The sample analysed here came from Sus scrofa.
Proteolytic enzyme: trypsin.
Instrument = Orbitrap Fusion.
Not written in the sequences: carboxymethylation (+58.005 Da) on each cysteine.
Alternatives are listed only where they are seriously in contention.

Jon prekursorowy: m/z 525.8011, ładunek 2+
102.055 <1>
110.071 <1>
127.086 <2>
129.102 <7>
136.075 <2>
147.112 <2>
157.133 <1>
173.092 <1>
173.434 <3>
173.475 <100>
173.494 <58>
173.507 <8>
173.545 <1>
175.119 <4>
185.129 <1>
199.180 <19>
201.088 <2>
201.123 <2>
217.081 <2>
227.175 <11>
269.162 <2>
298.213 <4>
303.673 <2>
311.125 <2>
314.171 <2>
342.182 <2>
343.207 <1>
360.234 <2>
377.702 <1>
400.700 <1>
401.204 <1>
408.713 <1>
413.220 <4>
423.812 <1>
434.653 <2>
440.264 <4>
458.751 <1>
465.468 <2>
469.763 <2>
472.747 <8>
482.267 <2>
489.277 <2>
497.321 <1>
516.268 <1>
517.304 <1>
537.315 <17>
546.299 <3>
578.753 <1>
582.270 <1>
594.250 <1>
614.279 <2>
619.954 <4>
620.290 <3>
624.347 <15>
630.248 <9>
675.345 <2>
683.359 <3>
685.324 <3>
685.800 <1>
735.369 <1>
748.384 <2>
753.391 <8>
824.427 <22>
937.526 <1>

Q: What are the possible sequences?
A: ILAESPPPAR
Probability correct: 99%

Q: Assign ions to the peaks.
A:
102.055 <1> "imm(E)"
110.071 <1> "n/a"
127.086 <2> "n/a"
129.102 <7> "n/a"
136.075 <2> "n/a"
147.112 <2> "n/a"
157.133 <1> "n/a"
173.092 <1> "n/a"
173.434 <3> "n/a"
173.475 <100> "n/a"
173.494 <58> "n/a"
173.507 <8> "n/a"
173.545 <1> "n/a"
175.119 <4> "y1"
185.129 <1> "n/a"
199.180 <19> "a2"
201.088 <2> "n/a"
201.123 <2> "n/a"
217.081 <2> "n/a"
227.175 <11> "b2"
269.162 <2> "y5++"
298.213 <4> "b3"
303.673 <2> "y6-H2O++"
311.125 <2> "n/a"
314.171 <2> "internal LAE"
342.182 <2> "n/a"
343.207 <1> "y3"
360.234 <2> "n/a"
377.702 <1> "n/a"
400.700 <1> "n/a"
401.204 <1> "internal LAES"
408.713 <1> "n/a"
413.220 <4> "n/a"
423.812 <1> "n/a"
434.653 <2> "n/a"
440.264 <4> "y4"
458.751 <1> "n/a"
465.468 <2> "n/a"
469.763 <2> "n/a"
472.747 <8> "n/a"
482.267 <2> "n/a"
489.277 <2> "n/a"
497.321 <1> "n/a"
516.268 <1> "n/a"
517.304 <1> "n/a"
537.315 <17> "y5"
546.299 <3> "n/a"
578.753 <1> "n/a"
582.270 <1> "n/a"
594.250 <1> "n/a"
614.279 <2> "n/a"
619.954 <4> "n/a"
620.290 <3> "n/a"
624.347 <15> "y6"
630.248 <9> "n/a"
675.345 <2> "n/a"
683.359 <3> "n/a"
685.324 <3> "n/a"
685.800 <1> "n/a"
735.369 <1> "n/a"
748.384 <2> "n/a"
753.391 <8> "y7"
824.427 <22> "y8"
937.526 <1> "n/a"

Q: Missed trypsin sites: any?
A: None.

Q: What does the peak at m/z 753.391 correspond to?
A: The peak at m/z 753.391 comes from y7, that is, the last 7 residues (ESPPPAR), charge 1+.